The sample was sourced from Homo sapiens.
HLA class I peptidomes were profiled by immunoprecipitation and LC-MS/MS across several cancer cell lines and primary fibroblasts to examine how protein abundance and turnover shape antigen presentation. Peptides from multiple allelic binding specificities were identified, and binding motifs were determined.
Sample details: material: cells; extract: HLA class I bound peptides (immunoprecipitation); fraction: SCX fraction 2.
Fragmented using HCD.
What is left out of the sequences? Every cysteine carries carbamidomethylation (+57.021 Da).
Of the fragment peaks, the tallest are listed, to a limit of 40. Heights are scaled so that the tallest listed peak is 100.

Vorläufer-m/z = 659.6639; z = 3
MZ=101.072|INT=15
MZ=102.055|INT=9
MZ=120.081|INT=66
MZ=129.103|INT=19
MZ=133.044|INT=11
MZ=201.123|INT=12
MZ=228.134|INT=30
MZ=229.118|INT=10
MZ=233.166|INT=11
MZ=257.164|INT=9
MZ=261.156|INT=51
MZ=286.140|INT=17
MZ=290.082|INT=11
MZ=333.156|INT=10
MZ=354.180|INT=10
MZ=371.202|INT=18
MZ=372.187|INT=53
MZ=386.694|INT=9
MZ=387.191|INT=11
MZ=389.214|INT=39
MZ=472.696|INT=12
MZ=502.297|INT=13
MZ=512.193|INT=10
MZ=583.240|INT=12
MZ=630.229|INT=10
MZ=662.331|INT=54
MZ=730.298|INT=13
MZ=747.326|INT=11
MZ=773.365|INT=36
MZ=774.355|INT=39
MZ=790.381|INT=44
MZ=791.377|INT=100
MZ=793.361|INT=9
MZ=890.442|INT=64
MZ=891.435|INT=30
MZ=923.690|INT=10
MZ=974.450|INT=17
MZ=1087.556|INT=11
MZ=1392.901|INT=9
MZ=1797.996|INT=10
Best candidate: GDLENAFLNLVQ[+0.9840]CIQNK (very high, 99%)
PTMs: deamidation on Q12
Chemical formula: C85H137N23O29S
Calculated mass: 1975.9673 Da
Error: +1.3 ppm
Precursor neutral mass: 1975.970 Da
Residues whose order the peaks leave open: G1-L3, E4-F7, L8-N9, N16-K17
Ions assigned: 101.072 is immonium Q | 102.055 is immonium E | 120.081 is immonium F | 129.103 is y1-H2O | 133.044 is immonium C(cam) | 201.123 is int DL-CO | 228.134 is int LN | 229.118 is int DL | 261.156 is y2 | 286.140 is b3 | 290.082 is int Q[+0.9840]C | 333.156 is int NAF | 371.202 is y3-H2O | 372.187 is y3-NH3 | 389.214 is y3 | 502.297 is y4 | 512.193 is b5-NH3 | 583.240 is b6-NH3 | 662.331 is y5 | 730.298 is b7-NH3 | 747.326 is b7 | 774.355 is y6-NH3 | 791.377 is y6 | 890.442 is y7 | 974.450 is b9 | 1087.556 is b10